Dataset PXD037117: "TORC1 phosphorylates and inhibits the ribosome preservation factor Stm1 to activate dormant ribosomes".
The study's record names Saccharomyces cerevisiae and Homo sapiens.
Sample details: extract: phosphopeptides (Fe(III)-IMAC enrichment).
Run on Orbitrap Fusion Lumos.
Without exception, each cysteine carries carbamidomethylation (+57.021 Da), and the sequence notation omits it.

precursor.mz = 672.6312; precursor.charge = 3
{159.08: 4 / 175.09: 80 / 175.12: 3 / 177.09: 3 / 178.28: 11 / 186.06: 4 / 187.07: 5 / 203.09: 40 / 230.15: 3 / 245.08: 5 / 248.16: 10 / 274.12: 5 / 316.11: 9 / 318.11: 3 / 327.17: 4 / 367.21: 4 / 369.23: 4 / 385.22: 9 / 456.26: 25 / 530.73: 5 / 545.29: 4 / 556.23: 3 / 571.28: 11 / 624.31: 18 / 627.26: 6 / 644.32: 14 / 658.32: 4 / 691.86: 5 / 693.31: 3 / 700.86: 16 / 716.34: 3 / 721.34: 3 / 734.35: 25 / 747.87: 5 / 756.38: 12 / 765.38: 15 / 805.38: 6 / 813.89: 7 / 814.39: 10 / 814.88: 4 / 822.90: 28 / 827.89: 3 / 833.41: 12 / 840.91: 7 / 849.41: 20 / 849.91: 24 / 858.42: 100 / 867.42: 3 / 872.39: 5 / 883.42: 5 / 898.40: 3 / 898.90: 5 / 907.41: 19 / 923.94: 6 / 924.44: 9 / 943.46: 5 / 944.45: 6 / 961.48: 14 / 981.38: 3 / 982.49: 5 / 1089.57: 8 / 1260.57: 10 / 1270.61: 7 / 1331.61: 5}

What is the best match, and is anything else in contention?
AMADELS[Phospho]EKQVYDAHTK [99%]

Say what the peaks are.
y2 248.16, y3 385.22, y4 456.26, y5 571.28, y6 734.35, y7 833.41, y8 961.48, y9 1089.57, y9^2 545.29, y11^2 693.31, y15^2 907.41, b2 203.09, b3 274.12, y2-H2O 230.15, y3-H2O 367.21, y6-H2O 716.34, y8-H2O 943.46, y8-NH3 944.45, y11-H3PO4^2 644.32, y12-H3PO4^2 700.86, y13-H3PO4^2 765.38, y14-H3PO4^2 822.90, y15-H3PO4^2 858.42, y15-H2O^2 898.40, y15-NH3^2 898.90, y16-H3PO4^2 923.94, a2 175.09, int. AD-CO 159.08, int. AD 187.07, int. DE 245.08, int. ADE 316.11, int. MAD 318.11, y16-H3PO4^2 13C 924.44